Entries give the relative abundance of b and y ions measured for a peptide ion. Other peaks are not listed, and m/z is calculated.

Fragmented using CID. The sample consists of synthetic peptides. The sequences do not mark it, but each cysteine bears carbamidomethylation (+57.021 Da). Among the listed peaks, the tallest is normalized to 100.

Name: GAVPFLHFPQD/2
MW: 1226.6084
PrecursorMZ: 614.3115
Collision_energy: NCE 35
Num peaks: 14
228.134 4 b3
359.156 5 y3
483.763 4 b9++
500.748 100 y8++
506.225 4 y4
547.793 27 b10++
550.282 12 y9++
585.340 5 b6
643.283 4 y5
722.398 3 b7
756.367 1 y6
869.467 5 b8
966.520 2 b9
1000.489 29 y8

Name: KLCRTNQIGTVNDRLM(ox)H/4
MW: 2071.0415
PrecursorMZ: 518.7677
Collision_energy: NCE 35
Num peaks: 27
156.077 11 y1
286.652 5 y4++
387.208 5 b6++
401.187 4 y6++
450.721 9 y7++
501.245 5 y8++
505.584 2 y13+++
507.779 13 b8++
529.756 11 y9++
536.290 2 b9++
552.958 7 b14+++
557.618 2 y14+++
558.318 2 b4
586.298 5 y10++
586.814 11 b10++
590.653 9 b15+++
610.961 45 y15+++
636.348 2 b11++
639.665 96 b16+++
648.656 100 y16+++
687.324 2 y5
750.883 7 b13++
773.409 5 b6
801.367 7 y6
885.476 4 b15++
900.436 4 y7
1058.505 2 y9

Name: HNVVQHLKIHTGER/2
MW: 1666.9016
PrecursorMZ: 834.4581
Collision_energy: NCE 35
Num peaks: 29
252.109 15 b2
304.162 5 y2
351.178 22 b3
361.183 5 y3
450.246 22 b4
462.231 24 y4
545.809 5 y9++
578.305 24 b5
599.290 78 y5
603.846 5 b10++
609.839 5 y10++
659.373 15 y11++
708.907 17 y12++
712.374 59 y6
715.363 22 b6
747.402 2 b13++
765.929 100 y13++
828.448 34 b7
840.469 20 y7
953.553 27 y8
956.542 20 b8
1069.626 17 b9
1090.612 71 y9
1206.685 12 b10
1218.670 46 y10
1307.733 5 b11
1317.739 39 y11
1416.807 17 y12
1493.797 15 b13